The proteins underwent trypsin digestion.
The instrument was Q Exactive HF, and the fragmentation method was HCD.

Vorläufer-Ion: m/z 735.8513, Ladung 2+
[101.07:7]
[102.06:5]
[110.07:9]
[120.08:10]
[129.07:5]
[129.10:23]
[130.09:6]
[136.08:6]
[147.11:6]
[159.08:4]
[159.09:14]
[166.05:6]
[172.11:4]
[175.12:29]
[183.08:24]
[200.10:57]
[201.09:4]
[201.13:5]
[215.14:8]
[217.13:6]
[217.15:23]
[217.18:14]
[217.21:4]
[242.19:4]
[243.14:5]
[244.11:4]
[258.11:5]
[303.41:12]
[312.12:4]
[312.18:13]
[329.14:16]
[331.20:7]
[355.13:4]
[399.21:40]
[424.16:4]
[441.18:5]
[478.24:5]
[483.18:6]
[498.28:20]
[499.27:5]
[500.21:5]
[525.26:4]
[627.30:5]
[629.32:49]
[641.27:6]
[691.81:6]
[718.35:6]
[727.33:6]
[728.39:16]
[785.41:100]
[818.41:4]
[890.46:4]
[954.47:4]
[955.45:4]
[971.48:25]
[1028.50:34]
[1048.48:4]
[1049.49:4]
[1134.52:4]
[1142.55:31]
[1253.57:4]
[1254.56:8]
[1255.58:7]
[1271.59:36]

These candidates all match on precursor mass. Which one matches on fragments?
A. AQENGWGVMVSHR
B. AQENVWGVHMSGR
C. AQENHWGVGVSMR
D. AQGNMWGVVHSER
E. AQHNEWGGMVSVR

Option A.

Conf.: 99%
Ions assigned: 785.41 y(7) | 200.10 b(2) | 629.32 y(5) | 399.21 y(3) | 1271.59 y(11) | 1028.50 y(9) | 1142.55 y(10) | 175.12 y(1) | 971.48 y(8) | 183.08 b(2)-NH3 | 498.28 y(4) | 728.39 y(6) | 329.14 b(3) | 159.09 immonium W | 312.18 y(2) | 110.07 immonium H | 101.07 immonium Q | 727.33 prec-NH3 2+ | 483.18 b(5)-NH3 | 500.21 b(5) | 627.30 y(11)-H2O 2+ | 102.06 immonium E | 258.11 int(QE) | 954.47 y(8)-NH3 | 172.11 a(2) | 312.12 b(3)-NH3 | 244.11 int(GW)